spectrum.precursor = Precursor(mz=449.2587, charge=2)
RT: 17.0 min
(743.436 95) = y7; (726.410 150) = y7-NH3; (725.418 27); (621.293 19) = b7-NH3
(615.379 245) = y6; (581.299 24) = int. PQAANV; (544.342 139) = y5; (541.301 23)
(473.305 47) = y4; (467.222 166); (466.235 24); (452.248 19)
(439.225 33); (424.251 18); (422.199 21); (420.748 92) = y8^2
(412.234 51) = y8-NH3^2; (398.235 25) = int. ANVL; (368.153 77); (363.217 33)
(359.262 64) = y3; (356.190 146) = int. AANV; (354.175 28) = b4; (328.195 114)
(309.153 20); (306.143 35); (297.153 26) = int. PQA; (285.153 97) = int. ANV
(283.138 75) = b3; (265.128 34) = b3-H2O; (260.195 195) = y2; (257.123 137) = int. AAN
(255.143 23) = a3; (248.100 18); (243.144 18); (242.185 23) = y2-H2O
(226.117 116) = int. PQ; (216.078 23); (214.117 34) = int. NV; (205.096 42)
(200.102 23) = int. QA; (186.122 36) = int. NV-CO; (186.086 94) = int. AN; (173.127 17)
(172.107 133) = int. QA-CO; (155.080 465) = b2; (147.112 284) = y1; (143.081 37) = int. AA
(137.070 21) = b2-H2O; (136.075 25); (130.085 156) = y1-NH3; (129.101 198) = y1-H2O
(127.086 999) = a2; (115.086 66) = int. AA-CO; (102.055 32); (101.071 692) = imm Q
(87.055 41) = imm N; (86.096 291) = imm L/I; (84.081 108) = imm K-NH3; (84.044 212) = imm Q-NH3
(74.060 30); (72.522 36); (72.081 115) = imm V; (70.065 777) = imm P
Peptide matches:
1. GPQAANVLK (confidence 99%)
Theoretical neutral mass: 896.5080 Da | Precursor error: -5.7 ppm | Intensity explained: 89% | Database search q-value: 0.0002 | Precursor neutral mass: 896.503 Da

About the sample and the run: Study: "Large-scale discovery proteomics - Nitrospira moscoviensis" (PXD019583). Organism: Nitrospira moscoviensis. Recorded for this sample: run type: fraction series; strain: M-1; genome: NZ_CP011801.1; material: cells; medium: NOB mineral salts medium with nitrite; setting: membrane bioreactor, steady state; extract: soluble protein fraction, high pH reversed-phase fractionated; fraction: high pH fraction 2. enzyme=trypsin. Mass spectrometer: Q Exactive.